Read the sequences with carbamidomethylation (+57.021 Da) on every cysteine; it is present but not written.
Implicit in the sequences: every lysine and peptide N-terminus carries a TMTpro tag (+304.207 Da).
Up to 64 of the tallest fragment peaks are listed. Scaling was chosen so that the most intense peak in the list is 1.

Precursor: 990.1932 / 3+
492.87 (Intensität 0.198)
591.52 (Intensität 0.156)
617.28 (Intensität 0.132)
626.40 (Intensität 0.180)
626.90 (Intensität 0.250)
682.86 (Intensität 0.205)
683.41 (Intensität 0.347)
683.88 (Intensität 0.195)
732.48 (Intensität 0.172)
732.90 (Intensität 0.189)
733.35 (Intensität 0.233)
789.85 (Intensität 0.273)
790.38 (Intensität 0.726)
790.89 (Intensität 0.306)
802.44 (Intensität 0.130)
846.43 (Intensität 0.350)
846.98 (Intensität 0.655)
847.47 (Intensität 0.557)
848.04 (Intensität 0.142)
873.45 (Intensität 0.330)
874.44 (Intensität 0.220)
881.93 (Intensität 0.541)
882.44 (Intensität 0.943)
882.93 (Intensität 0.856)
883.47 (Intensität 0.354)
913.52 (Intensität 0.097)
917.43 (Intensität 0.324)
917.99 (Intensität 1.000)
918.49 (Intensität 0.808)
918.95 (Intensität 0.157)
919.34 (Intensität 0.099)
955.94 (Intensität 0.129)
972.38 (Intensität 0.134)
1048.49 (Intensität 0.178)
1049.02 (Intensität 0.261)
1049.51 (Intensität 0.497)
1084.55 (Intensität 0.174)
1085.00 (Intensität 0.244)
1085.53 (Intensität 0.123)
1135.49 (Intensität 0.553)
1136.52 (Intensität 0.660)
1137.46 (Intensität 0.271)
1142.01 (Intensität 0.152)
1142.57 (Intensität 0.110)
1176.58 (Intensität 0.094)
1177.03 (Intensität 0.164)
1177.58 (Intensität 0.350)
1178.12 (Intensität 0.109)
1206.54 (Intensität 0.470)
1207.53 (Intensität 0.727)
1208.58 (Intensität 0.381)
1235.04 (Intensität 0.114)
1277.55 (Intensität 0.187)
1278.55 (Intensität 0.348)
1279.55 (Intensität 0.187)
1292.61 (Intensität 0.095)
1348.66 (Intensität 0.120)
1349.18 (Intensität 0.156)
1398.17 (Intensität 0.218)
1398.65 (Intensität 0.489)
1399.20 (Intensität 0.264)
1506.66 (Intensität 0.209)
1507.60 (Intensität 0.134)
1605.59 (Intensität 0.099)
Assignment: ATAHLDAPVAIVDLAAFDANADDLVR [0.99]
Theoretical neutral mass: 2967.5626 Da
Mass error: -1.6 ppm
Bonds covered: 15 of 25
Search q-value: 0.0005
Protein's organism: Streptomyces formicae
Stretches of unproven order: A1-H4, L5-D6, P8-A10, F17-D18, N20-A21, D22-L24
Annotated peaks:
492.87 (Intensität 0.198) b7^2
591.52 (Intensität 0.156) ?
617.28 (Intensität 0.132) y5
626.40 (Intensität 0.180) b10^2
626.90 (Intensität 0.250) ?
682.86 (Intensität 0.205) b11^2
683.41 (Intensität 0.347) ?
683.88 (Intensität 0.195) ?
732.48 (Intensität 0.172) b12^2
732.90 (Intensität 0.189) ?
733.35 (Intensität 0.233) ?
789.85 (Intensität 0.273) ?
790.38 (Intensität 0.726) b13^2
790.89 (Intensität 0.306) ?
802.44 (Intensität 0.130) y7
846.43 (Intensität 0.350) ?
846.98 (Intensität 0.655) b14^2
847.47 (Intensität 0.557) ?
848.04 (Intensität 0.142) ?
873.45 (Intensität 0.330) y8
874.44 (Intensität 0.220) y8 isotope
881.93 (Intensität 0.541) ?
882.44 (Intensität 0.943) b15^2
882.93 (Intensität 0.856) ?
883.47 (Intensität 0.354) ?
913.52 (Intensität 0.097) b6
917.43 (Intensität 0.324) ?
917.99 (Intensität 1.000) b16^2
918.49 (Intensität 0.808) ?
918.95 (Intensität 0.157) ?
919.34 (Intensität 0.099) ?
955.94 (Intensität 0.129) ?
972.38 (Intensität 0.134) ?
1048.49 (Intensität 0.178) ?
1049.02 (Intensität 0.261) b18^2
1049.51 (Intensität 0.497) ?
1084.55 (Intensität 0.174) b19^2
1085.00 (Intensität 0.244) ?
1085.53 (Intensität 0.123) ?
1135.49 (Intensität 0.553) y10
1136.52 (Intensität 0.660) ?
1137.46 (Intensität 0.271) ?
1142.01 (Intensität 0.152) ?
1142.57 (Intensität 0.110) y22^2
1176.58 (Intensität 0.094) ?
1177.03 (Intensität 0.164) b21^2
1177.58 (Intensität 0.350) ?
1178.12 (Intensität 0.109) ?
1206.54 (Intensität 0.470) y11
1207.53 (Intensität 0.727) ?
1208.58 (Intensität 0.381) ?
1235.04 (Intensität 0.114) ?
1277.55 (Intensität 0.187) y12
1278.55 (Intensität 0.348) ?
1279.55 (Intensität 0.187) ?
1292.61 (Intensität 0.095) ?
1348.66 (Intensität 0.120) b24^2
1349.18 (Intensität 0.156) ?
1398.17 (Intensität 0.218) b25^2
1398.65 (Intensität 0.489) ?
1399.20 (Intensität 0.264) ?
1506.66 (Intensität 0.209) ?
1507.60 (Intensität 0.134) ?
1605.59 (Intensität 0.099) ?

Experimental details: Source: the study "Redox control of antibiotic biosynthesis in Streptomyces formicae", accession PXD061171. The sample comes from Streptomyces formicae. Sample details: material: whole-cell biomass; medium: SFM agar; time: 5 days growth. The protease here was trypsin. The instrument was Orbitrap Eclipse, and the fragmentation method was CID. Low-resolution MS/MS; allow 0.5 m/z on fragment masses.